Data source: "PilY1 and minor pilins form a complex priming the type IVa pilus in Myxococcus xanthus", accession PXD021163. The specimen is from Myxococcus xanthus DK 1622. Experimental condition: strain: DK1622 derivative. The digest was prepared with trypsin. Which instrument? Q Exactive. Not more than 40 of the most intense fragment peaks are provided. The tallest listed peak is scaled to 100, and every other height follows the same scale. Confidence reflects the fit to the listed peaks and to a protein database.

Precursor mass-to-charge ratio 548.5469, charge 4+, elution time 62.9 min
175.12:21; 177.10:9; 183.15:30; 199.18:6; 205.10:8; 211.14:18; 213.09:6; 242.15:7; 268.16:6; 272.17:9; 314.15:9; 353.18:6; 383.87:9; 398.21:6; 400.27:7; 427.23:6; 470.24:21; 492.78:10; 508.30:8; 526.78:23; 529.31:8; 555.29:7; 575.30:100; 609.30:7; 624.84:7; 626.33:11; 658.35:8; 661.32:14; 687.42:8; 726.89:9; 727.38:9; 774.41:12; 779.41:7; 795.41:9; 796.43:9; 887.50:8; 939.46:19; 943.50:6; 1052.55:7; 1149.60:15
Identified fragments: 175.12 is y1, 177.10 is internal GF-CO, 183.15 is internal PL-CO, 205.10 is internal GF, 211.14 is internal PL, 242.15 is internal QL, 268.16 is internal PLG, 272.17 is y2, 314.15 is b3, 383.87 is y10 3+, 398.21 is y6 2+, 400.27 is y3, 427.23 is b4, 470.24 is y8 2+, 526.78 is y9 2+, 529.31 is y4, 555.29 is b5, 575.30 is y10 2+, 609.30 is b6-NH3, 624.84 is y11 2+, 626.33 is b6, 658.35 is y5, 726.89 is y13 2+, 727.38 is y13 2+ M+1, 779.41 is b8-NH3, 795.41 is y6, 796.43 is b8, 939.46 is y8, 943.50 is b9, 1052.55 is y9, 1149.60 is y10
Candidates, best first:
- ANQLQALGFVPLGSHEEKPR, probability 0.99
Modifications: none
Formula: C97H155N29O29
Calculated mass: 2190.1546 Da
Error: +1.8 ppm
Backbone bonds with an ion: 16 of 19
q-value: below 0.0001
Protein: Uncharacterized protein (MXAN_5884, Q1D002)
Protein positions: 69-88